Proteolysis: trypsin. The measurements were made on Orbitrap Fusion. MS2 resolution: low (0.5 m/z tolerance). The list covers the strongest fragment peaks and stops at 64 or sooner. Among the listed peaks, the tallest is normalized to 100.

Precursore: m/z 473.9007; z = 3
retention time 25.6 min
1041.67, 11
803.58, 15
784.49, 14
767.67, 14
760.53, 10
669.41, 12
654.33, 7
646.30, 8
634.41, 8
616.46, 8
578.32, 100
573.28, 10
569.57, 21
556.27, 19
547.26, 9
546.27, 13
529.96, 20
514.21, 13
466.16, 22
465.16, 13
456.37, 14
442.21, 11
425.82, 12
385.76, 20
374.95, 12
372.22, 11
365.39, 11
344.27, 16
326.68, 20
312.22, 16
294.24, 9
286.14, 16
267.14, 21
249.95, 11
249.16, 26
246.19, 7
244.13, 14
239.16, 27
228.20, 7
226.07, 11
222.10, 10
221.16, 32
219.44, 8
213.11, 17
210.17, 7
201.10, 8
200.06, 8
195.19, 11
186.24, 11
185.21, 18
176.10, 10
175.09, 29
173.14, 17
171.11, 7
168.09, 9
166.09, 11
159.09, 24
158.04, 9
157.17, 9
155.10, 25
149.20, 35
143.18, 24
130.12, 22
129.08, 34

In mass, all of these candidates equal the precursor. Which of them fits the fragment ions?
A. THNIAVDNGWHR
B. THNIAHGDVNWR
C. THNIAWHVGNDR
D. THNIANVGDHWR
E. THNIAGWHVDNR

Answer: A (THNIAVDNGWHR). Matches among the b and y ions: 8 for A, 5 for B, 4 for C, 6 for D and 4 for E.

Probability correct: 99%
What each peak is:
* 159.09 = immonium W
* 175.09 = y1
* 221.16 = b2-H2O
* 239.16 = b2
* 294.24 = y2-H2O
* 312.22 = y2
* 442.21 = y7++
* 466.16 = b4
* 669.41 = y5
* 784.49 = y6